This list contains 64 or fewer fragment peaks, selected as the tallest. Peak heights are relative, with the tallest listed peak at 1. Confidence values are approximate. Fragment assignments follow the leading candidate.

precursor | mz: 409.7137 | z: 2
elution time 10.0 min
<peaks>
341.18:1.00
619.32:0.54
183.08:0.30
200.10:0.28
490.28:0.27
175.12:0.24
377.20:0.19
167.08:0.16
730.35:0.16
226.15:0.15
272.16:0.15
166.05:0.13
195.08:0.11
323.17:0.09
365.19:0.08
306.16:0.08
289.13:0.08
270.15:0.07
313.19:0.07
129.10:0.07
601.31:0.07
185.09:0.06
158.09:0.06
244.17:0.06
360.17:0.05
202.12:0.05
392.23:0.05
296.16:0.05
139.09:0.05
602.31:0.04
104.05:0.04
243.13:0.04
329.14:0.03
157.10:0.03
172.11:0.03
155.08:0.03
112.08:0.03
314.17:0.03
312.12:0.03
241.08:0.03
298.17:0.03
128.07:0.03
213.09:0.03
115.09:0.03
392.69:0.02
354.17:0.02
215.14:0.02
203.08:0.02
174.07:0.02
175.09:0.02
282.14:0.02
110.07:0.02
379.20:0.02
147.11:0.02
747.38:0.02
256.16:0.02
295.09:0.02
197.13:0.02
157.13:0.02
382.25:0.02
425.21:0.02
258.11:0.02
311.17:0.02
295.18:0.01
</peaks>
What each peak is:
619.32  y5
183.08  b2-NH3
200.10  b2
490.28  y4
175.12  y1
377.20  y3
730.35  y6-NH3
365.19  y6-H2O^2+
306.16  y2
289.13  y2-NH3
601.31  y5-H2O
158.09  y1-NH3
360.17  y3-NH3
104.05  immonium M
243.13  internal EL
329.14  b3
172.11  a2
312.12  b3-NH3
215.14  internal EL-CO
203.08  internal AM
175.09  internal AM-CO
747.38  y6
425.21  b4-NH3
258.11  internal QE
Candidates, best first:
* AQELAMR, very strong
Modified residues: none; Chemical formula: C33H59N11O11S; Theoretical neutral mass: 817.4116 Da; Intensity explained: 48%; Cleavages seen: 6 of 6; Protein: Outer dynein arm protein 1 (ODA1, A8JF70); Species: Chlamydomonas reinhardtii; Neutral mass: 817.413 Da; Stretches of unproven order: none

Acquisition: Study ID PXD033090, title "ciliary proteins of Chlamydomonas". The sample is from Chlamydomonas reinhardtii. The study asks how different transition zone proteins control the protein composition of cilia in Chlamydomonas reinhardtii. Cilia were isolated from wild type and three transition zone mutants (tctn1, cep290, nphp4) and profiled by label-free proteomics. The sample: strain: 21gr (CC-1690, mt+); genotype: wild type; material: cilia. Protease for the digest: trypsin. Which instrument and fragmentation? Q Exactive HF and HCD.